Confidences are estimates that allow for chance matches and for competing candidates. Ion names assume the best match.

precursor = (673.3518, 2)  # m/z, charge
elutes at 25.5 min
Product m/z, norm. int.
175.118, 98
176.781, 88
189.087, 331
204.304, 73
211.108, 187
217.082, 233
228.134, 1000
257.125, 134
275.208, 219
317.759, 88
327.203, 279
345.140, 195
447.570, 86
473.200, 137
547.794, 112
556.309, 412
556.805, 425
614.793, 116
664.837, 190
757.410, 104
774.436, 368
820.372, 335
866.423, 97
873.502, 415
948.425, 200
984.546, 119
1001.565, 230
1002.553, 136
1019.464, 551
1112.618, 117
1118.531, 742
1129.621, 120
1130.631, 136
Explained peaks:
m/z 275.208: y2
m/z 774.436: y6
m/z 873.502: y7
m/z 1001.565: y8
m/z 1129.621: y9
m/z 217.082: b2
m/z 345.140: b3
m/z 473.200: b4
m/z 757.410: y6-NH3
m/z 556.309: y9-H2O++
m/z 556.805: y9-NH3++
m/z 189.087: a2
m/z 664.837: p-NH3++
m/z 257.125: internal QQ
m/z 1130.631: y9 iso1
Interpretation: SEQQVQELEKK, probability 99%
Mods: none | Intensity explained: 45% | Bond coverage: 5 of 10 | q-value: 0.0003 | Taxon: Aquifex aeolicus
Looks chimeric with: VQVAQSEEEAQK [z=2] - b2 228.134, b3 327.203, y7 820.372, y8 948.425, y9 1019.464, y10 1118.531

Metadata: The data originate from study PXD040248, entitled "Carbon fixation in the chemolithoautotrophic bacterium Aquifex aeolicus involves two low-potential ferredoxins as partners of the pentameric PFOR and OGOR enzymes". This one is from Aquifex aeolicus. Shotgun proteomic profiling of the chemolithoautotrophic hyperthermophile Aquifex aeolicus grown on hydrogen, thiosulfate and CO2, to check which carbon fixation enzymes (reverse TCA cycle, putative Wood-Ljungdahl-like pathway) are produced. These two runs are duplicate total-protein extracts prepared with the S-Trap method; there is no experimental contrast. Conditions of this sample: strain: VF5; material: cells; medium: SME mineral medium with H2/CO2 and thiosulfate; time: late exponential phase; extract: soluble fraction. Enzyme used for proteolysis: trypsin. Instrument and fragmentation method: Q Exactive, HCD.